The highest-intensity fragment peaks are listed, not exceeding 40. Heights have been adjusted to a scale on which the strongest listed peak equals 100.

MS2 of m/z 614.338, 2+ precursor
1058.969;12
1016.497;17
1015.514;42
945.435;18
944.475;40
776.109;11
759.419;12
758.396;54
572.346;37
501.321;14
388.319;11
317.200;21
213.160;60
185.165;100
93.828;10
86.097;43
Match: VLAGEGEAAIAAR [probable]
PTMs: none | Calculated mass: 1226.6619 Da | Matched intensity: 67% | Cleavages seen: 4 of 12 | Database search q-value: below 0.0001 | Protein: LysM domain-containing protein (SP_1604, A0A0H2UR49) | Protein's organism: Streptococcus pneumoniae | Precursor neutral mass: 1226.661 Da | Order not shown by the fragments: V1-L2, G4-E7, A9-R13
Fragment annotation: 501.321 (y5) | 572.346 (y6 +A) | 944.475 (y10) | 1015.514 (y11 +A) | 213.160 (b2 +VL) | 185.165 (a2) | 86.097 (imm. L/I)

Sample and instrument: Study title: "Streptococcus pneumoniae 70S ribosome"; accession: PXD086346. This one is from Streptococcus pneumoniae TIGR4. Experimental condition: strain: TIGR4; material: purified 70S ribosome; genotype: wild type; extract: in-gel trypsin digest, three gel slices. The digestion used trypsin. MS/MS acquired on Q Exactive HF.